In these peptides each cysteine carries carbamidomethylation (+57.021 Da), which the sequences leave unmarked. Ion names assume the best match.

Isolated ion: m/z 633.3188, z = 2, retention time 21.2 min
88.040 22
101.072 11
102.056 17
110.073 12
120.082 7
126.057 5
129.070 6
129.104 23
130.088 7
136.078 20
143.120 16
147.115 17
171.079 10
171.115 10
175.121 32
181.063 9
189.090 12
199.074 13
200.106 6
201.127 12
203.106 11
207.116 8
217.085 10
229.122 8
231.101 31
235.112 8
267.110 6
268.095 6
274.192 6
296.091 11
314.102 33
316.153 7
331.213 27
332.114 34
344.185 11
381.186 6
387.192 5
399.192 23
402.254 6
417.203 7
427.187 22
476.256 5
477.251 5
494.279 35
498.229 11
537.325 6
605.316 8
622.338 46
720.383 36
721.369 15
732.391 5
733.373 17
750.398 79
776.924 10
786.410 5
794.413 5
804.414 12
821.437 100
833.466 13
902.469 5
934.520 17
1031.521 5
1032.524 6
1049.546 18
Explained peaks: 175.121 = y1 +R; 274.192 = y2 +V; 331.213 = y3 +G; 494.279 = y4 +Y; 622.338 = y5 +Q; 750.398 = y6 +Q; 821.437 = y7 +A; 934.520 = y8 +L; 1049.546 = y9 +D; 217.085 = b2 +ES; 332.114 = b3 +D; 477.251 = y4-NH3; 605.316 = y5-NH3; 733.373 = y6-NH3; 804.414 = y7-NH3; 1032.524 = y9-NH3; 199.074 = b2-H2O; 314.102 = b3-H2O; 427.187 = b4-H2O; 498.229 = b5-H2O; 102.056 = a1; 189.090 = a2; 200.106 = int. AQ; 201.127 = int. DL-CO; 229.122 = int. DL; 316.153 = int. SDL; 387.192 = int. SDLA; 88.040 = D immonium; 101.072 = Q immonium; 136.078 = Y immonium
Candidates:
- ESDLAQQYGVR - 99%
Modified residues: none
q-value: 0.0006
Protein match: Protein disulfide-isomerase (P4HB, P07237)
Position in protein: 87-97
Protein's organism: Homo sapiens
Precursor neutral mass: 1264.623 Da

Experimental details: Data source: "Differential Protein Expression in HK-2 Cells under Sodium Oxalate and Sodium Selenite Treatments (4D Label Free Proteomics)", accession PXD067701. organism=Homo sapiens. Conditions of this sample: strain: HK-2; material: cells; treatment: sodium oxalate. Protease for the digest: trypsin. Which instrument and fragmentation? Q Exactive and HCD.